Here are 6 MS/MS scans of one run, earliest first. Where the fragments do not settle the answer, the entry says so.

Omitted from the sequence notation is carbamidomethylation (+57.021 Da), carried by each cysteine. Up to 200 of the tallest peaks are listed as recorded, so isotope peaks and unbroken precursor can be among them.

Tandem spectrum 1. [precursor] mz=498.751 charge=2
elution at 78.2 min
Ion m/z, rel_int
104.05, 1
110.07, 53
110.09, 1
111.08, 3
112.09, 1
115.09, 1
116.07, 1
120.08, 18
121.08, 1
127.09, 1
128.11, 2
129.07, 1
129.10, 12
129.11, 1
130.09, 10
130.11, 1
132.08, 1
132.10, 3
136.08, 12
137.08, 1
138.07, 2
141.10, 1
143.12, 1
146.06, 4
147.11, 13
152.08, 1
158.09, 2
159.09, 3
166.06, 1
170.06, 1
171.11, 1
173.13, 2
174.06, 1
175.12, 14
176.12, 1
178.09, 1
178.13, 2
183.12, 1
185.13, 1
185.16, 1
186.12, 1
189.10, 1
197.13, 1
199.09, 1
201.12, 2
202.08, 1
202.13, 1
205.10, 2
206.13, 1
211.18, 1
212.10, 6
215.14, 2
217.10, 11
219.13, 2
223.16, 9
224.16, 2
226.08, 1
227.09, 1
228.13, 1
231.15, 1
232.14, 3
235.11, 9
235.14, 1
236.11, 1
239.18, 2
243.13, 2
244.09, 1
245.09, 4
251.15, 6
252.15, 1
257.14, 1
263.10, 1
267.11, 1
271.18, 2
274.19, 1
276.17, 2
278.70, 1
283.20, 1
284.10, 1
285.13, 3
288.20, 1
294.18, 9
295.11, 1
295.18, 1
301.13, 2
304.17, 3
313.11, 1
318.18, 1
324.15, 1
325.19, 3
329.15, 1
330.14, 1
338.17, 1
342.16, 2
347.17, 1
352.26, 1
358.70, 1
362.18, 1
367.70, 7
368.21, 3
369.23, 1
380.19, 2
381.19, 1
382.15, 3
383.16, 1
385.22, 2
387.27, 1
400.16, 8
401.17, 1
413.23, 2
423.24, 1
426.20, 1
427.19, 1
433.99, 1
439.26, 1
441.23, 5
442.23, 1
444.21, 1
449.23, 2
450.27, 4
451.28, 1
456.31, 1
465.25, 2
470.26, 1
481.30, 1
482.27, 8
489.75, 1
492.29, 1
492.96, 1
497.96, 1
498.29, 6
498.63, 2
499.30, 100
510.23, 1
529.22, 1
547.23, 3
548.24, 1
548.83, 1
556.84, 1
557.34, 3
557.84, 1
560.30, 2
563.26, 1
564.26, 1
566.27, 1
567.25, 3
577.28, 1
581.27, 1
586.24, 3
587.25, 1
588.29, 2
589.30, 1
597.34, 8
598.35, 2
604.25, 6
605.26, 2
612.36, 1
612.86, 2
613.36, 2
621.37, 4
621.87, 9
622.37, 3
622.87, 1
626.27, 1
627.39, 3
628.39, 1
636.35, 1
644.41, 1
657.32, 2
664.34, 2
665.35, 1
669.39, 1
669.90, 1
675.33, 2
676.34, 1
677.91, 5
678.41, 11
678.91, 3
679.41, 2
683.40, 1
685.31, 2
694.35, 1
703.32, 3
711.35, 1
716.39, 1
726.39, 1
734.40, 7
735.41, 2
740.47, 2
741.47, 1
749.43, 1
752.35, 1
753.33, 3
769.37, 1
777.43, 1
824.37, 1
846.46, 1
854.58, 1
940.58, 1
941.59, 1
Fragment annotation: y1 +K 147.11 | y2 +F 294.18 | y4 +GV 450.27 | y5 +F 597.34 | y6 +H 734.40 | y6²⁺ 367.70 | y7²⁺ +Y 449.23 | b2 +[Acetyl]-GY 263.10 | b3 +H 400.16 | b4 +F 547.23 | b5 +G 604.25 | b6 +V 703.32 | y1-H2O 129.10 | y1-NH3 130.09 | y2-H2O 276.17 | b2-H2O 245.09 | b3-H2O 382.15 | b4-H2O 529.22 | b5-H2O 586.24 | b6-H2O 685.31 | a2 235.11 | a6 675.33 | p-H2O²⁺ 489.75 | int(FG) 205.10 | int(HF-CO) 257.14 | int(HF) 285.13 | int(YH) 301.13 | int(FGV) 304.17 | int(HFG) 342.16 | int(HFGV) 441.23 | immonium H 110.07 | immonium F 120.08 | immonium Y 136.08 | immonium H+i 111.08 | immonium F+i 121.08 | y1-H2O+i 130.11 | immonium Y+i 137.08 | a2+i 236.11 | y2+i 295.18 | y6²⁺+i 368.21 | b3+i 401.17 | int(HFGV)+i 442.23 | y4+i 451.28 | b4+i 548.24 | y5+i 598.35 | y6+i 735.41
Sequences that fit:
1. [Acetyl]-GYHFGVFK [85%]
Modifications: acetylation on the N-terminus
Formula: C50H65N11O11
Backbone bonds with an ion: 7 of 7

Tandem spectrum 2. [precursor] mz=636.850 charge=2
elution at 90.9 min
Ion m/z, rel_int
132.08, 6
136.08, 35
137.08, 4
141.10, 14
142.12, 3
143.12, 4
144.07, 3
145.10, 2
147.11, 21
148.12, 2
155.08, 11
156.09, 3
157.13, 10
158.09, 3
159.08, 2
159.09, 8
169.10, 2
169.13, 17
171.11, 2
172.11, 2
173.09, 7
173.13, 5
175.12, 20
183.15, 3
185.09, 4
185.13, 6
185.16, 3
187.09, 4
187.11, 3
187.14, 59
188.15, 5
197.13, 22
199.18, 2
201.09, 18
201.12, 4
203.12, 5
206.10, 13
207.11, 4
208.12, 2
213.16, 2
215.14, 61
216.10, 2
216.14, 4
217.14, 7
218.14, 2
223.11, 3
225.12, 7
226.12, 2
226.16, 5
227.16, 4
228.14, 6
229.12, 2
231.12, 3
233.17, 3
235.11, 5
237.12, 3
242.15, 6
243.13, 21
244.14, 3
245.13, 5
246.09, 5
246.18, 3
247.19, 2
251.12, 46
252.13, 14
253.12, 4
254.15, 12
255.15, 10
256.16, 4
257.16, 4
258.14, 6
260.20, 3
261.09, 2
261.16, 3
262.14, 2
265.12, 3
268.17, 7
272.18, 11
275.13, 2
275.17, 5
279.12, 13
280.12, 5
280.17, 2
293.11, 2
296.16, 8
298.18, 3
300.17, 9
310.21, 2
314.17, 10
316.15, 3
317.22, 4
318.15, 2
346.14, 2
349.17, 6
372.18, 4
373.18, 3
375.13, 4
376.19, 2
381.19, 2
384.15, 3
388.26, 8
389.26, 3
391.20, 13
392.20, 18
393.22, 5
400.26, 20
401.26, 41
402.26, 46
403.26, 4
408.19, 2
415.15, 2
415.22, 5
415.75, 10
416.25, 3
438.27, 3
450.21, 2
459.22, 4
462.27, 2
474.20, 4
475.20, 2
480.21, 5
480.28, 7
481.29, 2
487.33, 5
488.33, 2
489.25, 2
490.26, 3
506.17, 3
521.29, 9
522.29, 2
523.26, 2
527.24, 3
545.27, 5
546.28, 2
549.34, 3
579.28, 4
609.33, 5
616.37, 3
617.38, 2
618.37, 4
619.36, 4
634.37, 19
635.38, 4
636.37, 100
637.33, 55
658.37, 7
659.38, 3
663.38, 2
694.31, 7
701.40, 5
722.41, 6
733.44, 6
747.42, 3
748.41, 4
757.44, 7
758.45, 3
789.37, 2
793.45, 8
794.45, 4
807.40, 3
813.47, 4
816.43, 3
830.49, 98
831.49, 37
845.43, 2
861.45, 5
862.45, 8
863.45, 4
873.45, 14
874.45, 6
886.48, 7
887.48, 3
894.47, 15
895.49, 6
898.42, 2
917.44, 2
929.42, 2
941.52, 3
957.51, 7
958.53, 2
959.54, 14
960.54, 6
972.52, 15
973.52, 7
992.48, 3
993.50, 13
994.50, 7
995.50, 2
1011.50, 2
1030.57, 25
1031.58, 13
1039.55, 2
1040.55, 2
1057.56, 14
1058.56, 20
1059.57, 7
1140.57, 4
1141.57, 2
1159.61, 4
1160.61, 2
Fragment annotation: y1 +K 147.11 | y2 +L 260.20 | y3 +G 317.22 | y4 +Y 480.28 | y5 +E 609.33 | y6 +L 722.41 | y7 +A 793.45 | y9 +YT 1057.56 | b2 +TL 215.14 | y4-H2O 462.27 | y5-H2O²⁺ 296.16 | y9-H2O 1039.55 | b2-H2O 197.13 | a2 187.14 | int(TALE) 415.22 | immonium Y 136.08 | immonium Y+i 137.08 | y1+i 148.12 | a2+i 188.15 | b2+i 216.14 | y4+i 481.29 | y7+i 794.45 | y9-H2O+i 1040.55 | y9+i 1058.56 | y9+2i 1059.57
Sequences that fit:
1. TLYTALEYGLK as its M+1 isotope [95%]
Modifications: none
Formula: C60H94N12O18
Backbone bonds with an ion: 8 of 10
Probable co-eluting peptide: ELAEPVLQFAR (2+), giving y1 175.12 | b2 243.13 | b3 314.17 | y3 393.22 | y4 521.29 | y5 634.37 | y7 830.49 | y8 959.54 | y9 1030.57

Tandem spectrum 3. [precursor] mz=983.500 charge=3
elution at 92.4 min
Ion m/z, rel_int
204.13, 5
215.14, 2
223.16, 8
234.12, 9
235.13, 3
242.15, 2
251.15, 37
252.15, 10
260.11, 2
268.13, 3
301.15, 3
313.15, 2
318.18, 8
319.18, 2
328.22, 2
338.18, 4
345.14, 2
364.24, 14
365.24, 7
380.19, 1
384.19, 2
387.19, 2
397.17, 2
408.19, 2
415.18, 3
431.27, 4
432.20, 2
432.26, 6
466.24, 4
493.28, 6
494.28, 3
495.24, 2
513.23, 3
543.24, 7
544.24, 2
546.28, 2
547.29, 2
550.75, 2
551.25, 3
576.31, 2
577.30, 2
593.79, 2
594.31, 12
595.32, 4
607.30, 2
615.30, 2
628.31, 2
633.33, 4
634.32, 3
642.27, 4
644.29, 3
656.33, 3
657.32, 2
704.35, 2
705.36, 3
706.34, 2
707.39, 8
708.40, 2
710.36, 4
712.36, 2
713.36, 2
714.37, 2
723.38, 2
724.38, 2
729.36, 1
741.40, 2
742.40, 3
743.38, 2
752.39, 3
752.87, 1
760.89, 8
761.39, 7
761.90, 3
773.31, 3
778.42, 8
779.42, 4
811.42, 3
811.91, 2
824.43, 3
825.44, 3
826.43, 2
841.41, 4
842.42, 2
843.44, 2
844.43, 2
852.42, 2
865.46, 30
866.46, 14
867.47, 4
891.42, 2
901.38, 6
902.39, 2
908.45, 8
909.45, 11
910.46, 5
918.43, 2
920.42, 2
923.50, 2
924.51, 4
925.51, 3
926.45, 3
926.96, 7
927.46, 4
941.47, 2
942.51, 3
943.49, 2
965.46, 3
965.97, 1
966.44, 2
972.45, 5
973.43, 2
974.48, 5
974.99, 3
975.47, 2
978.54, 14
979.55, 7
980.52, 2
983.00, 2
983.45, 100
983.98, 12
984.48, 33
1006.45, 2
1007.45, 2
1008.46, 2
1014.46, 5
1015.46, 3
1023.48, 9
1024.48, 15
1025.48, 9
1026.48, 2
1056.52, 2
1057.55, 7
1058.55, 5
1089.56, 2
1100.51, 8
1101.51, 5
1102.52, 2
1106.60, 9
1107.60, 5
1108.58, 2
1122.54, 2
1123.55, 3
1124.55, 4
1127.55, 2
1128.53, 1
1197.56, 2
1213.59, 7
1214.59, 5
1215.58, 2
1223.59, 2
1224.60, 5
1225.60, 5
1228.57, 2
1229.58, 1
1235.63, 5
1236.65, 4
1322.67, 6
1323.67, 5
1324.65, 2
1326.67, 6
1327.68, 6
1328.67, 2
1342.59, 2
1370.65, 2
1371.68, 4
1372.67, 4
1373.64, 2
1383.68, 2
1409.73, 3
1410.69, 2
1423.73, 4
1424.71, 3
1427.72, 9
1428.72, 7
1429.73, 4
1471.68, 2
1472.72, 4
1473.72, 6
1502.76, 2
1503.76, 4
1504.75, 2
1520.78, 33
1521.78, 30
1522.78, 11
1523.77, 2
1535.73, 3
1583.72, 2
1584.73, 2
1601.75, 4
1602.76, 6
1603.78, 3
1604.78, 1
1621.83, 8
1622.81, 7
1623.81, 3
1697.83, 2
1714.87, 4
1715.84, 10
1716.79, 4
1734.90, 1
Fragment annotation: y2 +YR 338.18 | y3 +Q 466.24 | y4 +Q 594.31 | y5 +I 707.39 | y6 +A 778.42 | y7 +S 865.46 | y8 +I 978.54 | y9 +Q 1106.60 | y10 +E 1235.63 | y11 +S 1322.67 | y12 +T 1423.73 | y13 +P 1520.78 | y13²⁺ 760.89 | y14 +T 1621.83 | y14²⁺ 811.42 | y15 +L 1734.90 | y16²⁺ +L 924.51 | b7 712.36 | b8 +E 841.41 | b9 +M 972.45 | b10 +Q 1100.51 | b10²⁺ 550.75 | b11 +L 1213.59 | b11²⁺ 607.30 | b12 +L 1326.67 | b13 +T 1427.72 | b13²⁺ 714.37 | y9-NH3 1089.56 | y13-H2O 1502.76 | y13-NH3 1503.76 | y13-NH3²⁺ 752.39 | b13-H2O 1409.73 | b13-NH3 1410.69 | b13-H2O²⁺ 705.36 | int(PSQ) 313.15 | int(LLT) 328.22 | int(SEQ) 345.14 | int(PSQA) 384.19 | int(PTSE) 415.18 | int(PTSEQ) 543.24 | int(PTSEQI) 656.33 | b10²⁺+i 551.25 | y5+i 708.40 | b7+i 713.36 | y13²⁺+i 761.39 | y13²⁺+2i 761.90 | y6+i 779.42 | y7+i 866.46 | y7+2i 867.47 | y8+i 979.55 | b10+i 1101.51 | b10+2i 1102.52 | y9+i 1107.60 | b11+i 1214.59 | b11+2i 1215.58 | y11+i 1323.67 | b12+i 1327.68 | b12+2i 1328.67 | b13+i 1428.72 | b13+2i 1429.73 | y13-NH3+i 1504.75 | y13+i 1521.78 | y13+2i 1522.78 | y13+3i 1523.77
Sequences that fit:
1. AKPSQAEEMQLLTPTSEQISAIQQYR as its M+1 isotope [99%]
Modifications: none
Formula: C126H207N35O44S
Backbone bonds with an ion: 18 of 25

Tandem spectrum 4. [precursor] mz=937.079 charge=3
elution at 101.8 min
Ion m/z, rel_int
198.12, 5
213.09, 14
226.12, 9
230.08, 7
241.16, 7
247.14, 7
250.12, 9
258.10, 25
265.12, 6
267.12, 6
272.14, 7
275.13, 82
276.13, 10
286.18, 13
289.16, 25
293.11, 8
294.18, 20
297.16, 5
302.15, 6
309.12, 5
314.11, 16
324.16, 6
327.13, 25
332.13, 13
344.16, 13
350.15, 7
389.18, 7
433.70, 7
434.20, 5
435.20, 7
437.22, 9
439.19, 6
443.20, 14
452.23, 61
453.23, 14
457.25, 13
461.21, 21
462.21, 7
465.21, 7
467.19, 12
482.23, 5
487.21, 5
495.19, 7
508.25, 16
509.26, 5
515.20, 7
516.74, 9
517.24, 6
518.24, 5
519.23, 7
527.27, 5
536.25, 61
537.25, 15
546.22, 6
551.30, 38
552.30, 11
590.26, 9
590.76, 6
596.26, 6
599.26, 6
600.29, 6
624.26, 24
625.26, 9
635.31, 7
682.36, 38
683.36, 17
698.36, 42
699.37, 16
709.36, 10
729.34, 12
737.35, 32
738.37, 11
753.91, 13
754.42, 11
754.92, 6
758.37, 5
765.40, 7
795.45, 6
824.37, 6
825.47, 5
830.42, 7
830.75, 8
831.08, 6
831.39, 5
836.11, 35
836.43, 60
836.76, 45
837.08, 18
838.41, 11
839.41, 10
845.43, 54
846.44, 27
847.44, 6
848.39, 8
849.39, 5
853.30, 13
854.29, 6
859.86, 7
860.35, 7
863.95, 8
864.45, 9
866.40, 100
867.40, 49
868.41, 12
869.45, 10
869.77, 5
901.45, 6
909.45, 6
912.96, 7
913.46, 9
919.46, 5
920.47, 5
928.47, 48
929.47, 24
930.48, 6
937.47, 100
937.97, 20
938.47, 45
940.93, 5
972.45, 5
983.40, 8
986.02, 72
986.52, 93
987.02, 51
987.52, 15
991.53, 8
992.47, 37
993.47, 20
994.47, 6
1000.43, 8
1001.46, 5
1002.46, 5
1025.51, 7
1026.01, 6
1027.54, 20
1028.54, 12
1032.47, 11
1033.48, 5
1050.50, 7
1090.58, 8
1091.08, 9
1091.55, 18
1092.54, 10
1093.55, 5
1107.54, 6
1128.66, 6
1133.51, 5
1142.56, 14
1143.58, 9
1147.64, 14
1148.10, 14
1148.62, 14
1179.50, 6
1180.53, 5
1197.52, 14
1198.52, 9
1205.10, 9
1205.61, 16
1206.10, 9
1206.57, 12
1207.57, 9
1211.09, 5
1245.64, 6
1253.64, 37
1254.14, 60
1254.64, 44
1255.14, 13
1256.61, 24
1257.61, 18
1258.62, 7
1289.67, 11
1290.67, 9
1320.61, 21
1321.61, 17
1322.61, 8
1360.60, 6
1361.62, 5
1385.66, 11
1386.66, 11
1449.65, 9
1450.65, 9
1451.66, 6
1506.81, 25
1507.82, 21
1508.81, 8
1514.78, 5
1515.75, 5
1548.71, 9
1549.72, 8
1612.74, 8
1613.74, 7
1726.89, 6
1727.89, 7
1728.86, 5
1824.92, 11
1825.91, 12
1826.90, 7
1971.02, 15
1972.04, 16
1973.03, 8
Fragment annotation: no ion series assigned
Sequences that fit: no peptide assigned

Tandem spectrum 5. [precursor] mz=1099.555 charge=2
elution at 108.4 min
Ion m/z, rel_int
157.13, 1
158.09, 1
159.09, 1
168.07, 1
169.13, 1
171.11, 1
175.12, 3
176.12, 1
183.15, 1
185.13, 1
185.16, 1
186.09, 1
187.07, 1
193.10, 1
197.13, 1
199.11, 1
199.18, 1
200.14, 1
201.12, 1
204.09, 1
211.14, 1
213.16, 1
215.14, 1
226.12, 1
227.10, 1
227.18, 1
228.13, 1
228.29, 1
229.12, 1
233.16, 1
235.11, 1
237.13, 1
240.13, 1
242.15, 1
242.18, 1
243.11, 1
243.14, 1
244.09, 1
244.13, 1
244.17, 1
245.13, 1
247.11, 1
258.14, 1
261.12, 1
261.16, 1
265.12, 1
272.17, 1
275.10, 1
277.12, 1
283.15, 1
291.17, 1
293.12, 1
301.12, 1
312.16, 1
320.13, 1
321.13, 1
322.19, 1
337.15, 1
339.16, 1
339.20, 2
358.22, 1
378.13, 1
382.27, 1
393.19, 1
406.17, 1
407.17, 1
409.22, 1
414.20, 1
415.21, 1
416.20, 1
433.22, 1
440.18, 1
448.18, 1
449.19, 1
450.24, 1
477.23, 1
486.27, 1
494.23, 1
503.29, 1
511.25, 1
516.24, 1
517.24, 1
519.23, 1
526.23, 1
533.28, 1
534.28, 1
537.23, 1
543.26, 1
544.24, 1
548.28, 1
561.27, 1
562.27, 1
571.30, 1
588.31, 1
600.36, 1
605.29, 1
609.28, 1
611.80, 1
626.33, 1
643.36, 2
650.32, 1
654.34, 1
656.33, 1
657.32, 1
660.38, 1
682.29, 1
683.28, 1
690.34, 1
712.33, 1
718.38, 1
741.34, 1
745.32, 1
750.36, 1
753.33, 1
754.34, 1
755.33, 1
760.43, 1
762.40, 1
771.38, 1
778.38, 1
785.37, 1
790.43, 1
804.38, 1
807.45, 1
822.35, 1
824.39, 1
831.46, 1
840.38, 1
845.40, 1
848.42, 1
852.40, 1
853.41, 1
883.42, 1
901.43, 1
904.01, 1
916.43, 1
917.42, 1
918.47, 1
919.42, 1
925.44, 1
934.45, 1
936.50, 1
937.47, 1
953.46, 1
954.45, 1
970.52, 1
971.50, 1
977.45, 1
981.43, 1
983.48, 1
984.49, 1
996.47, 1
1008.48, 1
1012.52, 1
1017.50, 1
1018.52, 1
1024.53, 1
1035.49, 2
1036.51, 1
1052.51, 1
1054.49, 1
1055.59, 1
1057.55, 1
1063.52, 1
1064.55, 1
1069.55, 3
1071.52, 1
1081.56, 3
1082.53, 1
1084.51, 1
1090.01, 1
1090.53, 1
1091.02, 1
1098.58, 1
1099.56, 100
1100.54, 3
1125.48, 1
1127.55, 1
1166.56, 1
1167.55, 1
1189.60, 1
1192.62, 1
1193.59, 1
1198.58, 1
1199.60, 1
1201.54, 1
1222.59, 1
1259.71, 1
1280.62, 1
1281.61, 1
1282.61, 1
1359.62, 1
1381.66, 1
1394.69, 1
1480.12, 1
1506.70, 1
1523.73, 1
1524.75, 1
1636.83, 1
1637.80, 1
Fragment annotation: y3 +MDK 393.19 | y4 +T 494.23 | y6 +GM 682.29 | y7 +A 753.33 | y8 +V 852.40 | y9 +T 953.46 | y10 +V 1052.51 | y11 +N 1166.56 | y12 +N[Deamidated] 1281.61 | y13 +I 1394.69 | y14 +E 1523.73 | b3 +FGD 320.13 | b4 +Q 448.18 | b5 +I 561.27 | y2-H2O 244.13 | y10-NH3 1035.49 | y14-NH3 1506.70 | b5-H2O 543.26 | b5-NH3 544.24 | b6-NH3 657.32 | b10-H2O 1127.55 | a5 533.28 | p-H2O²⁺ 1090.01 | p-NH3²⁺ 1090.53 | b4+i 449.19 | a5+i 534.28 | b5+i 562.27 | y7+i 754.34 | p-NH3²⁺+i 1091.02 | y11+i 1167.55 | y12+i 1282.61
Sequences that fit:
1. FGDQILEIN[Deamidated]NVTVAGMTMDK as its M+1 isotope [60%]
2. FGDQILEINN[Deamidated]VTVAGMTMDK as its M+1 isotope [20%]
3. FGDQILEINNVTVAGMTMDK as its M+2 isotope [5%]

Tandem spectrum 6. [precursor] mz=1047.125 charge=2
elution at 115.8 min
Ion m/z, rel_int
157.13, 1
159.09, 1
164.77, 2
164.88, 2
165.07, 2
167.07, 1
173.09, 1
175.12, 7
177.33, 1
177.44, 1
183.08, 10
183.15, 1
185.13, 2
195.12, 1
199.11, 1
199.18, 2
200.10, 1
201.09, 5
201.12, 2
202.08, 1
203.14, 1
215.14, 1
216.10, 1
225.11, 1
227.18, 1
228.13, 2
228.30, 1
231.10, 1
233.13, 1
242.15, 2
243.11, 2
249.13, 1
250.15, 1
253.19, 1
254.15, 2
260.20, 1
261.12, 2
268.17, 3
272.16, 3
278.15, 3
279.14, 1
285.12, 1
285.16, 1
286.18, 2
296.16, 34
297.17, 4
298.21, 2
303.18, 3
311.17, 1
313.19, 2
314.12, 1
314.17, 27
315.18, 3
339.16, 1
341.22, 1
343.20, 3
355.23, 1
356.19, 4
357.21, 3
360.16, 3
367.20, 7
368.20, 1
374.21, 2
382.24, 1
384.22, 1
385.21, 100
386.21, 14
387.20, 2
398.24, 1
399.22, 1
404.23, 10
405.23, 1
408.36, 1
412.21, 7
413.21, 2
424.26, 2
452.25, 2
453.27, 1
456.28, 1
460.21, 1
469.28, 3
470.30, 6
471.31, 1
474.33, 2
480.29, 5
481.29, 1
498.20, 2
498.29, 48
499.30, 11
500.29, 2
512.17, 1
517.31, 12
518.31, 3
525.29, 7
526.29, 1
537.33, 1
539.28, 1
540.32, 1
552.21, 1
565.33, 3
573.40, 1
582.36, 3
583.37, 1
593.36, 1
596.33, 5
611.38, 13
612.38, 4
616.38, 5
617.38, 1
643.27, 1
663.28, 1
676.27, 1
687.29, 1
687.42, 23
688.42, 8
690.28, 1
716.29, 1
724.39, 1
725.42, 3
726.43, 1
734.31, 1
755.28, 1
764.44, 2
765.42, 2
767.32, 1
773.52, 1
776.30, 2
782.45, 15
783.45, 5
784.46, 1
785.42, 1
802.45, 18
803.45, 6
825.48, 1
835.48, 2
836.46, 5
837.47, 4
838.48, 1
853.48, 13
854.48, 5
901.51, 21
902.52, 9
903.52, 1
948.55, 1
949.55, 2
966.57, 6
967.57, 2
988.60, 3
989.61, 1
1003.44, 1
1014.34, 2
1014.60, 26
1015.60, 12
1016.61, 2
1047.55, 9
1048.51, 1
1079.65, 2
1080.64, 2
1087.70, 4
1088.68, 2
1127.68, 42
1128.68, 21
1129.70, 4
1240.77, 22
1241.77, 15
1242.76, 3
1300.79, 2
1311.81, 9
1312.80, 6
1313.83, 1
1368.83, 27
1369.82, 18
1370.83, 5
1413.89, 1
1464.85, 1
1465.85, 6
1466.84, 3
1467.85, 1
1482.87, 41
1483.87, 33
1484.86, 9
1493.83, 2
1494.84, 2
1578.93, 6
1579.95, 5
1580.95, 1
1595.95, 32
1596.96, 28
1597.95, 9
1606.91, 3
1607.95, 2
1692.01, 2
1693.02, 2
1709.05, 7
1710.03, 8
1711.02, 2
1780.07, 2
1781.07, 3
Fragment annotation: y1 +R 175.12 | y2 +Q 303.18 | y3 +T 404.23 | y4 +L 517.31 | y5 +V 616.38 | y6 +A 687.42 | y7 +D 802.45 | y8 +V 901.51 | y9 +L 1014.60 | y10 +L 1127.68 | y11 +I 1240.77 | y12 +A 1311.81 | y13 +G 1368.83 | y14 +N 1482.87 | y15 +I 1595.95 | y16 +I 1709.05 | y17 +A 1780.07 | b2 +[Acetyl]-AS 201.09 | b3 +L 314.17 | b4 +A 385.21 | b5 +I 498.29 | b6 +I 611.38 | b7 +N 725.42 | b8 +G 782.45 | b9 +A 853.48 | b10 +I 966.57 | b11 +L 1079.65 | y3-NH3 387.20 | y4-H2O 499.30 | y4-NH3 500.29 | y7-NH3 785.42 | y14-H2O 1464.85 | y14-NH3 1465.85 | y15-NH3 1578.93 | y16-NH3 1692.01 | b2-H2O 183.08 | b3-H2O 296.16 | b4-H2O 367.20 | b5-H2O 480.29 | b8-H2O 764.44 | b8-NH3 765.42 | b9-NH3 836.46 | b10-H2O 948.55 | b10-NH3 949.55 | a2 173.09 | a3 286.18 | a4 357.21 | a5 470.30 | a9 825.48 | int(LA-CO) 157.13 | int(LA) 185.13 | int(II-CO) 199.18 | int(SL) 201.12 | int(LT) 215.14 | int(II) 227.18 | int(IN) 228.13 | int(GAI) 242.15 | int(NGA) 243.11 | int(SLA-H2O) 254.15 | int(SLA) 272.16 | int(ING) 285.16 | int(LAI) 298.21 | int(IIN) 341.22 | int(LTQ) 343.20 | int(GAIL) 355.23 | int(INGA) 356.19 | int(IING) 398.24 | int(LVDA) 399.22 | b3-H2O+i 297.17 | b3+i 315.18 | b4+i 386.21 | y3+i 405.23 | b5-H2O+i 481.29 | y4+i 518.31 | b6+i 612.38 | y5+i 617.38 | y6+i 688.42 | b7+i 726.43 | b8+i 783.45 | b8+2i 784.46 | y7+i 803.45 | b9-NH3+i 837.47 | y8+i 902.52 | y8+2i 903.52 | b10+i 967.57 | y9+i 1015.60 | y9+2i 1016.61 | y10+i 1128.68 | y10+2i 1129.70 | y11+i 1241.77 | y13+i 1369.82 | y13+2i 1370.83 | y14+i 1483.87 | y14+2i 1484.86 | y15+i 1596.96 | y15+2i 1597.95 | y16-NH3+i 1693.02 | y17+i 1781.07
Sequences that fit:
1. [Acetyl]-ASLAIINGAILLVDAVLTQR [85%]
Modifications: acetylation on the N-terminus
Formula: C94H165N25O28
Backbone bonds with an ion: 18 of 19

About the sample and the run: Source species: Bombyx mori. Sample details: material: whole animal; time: pupa, day 3 post-pupation; stage: pupa. The peptides come from proteins digested with trypsin. Run on Orbitrap Exploris 480, fragmented with HCD.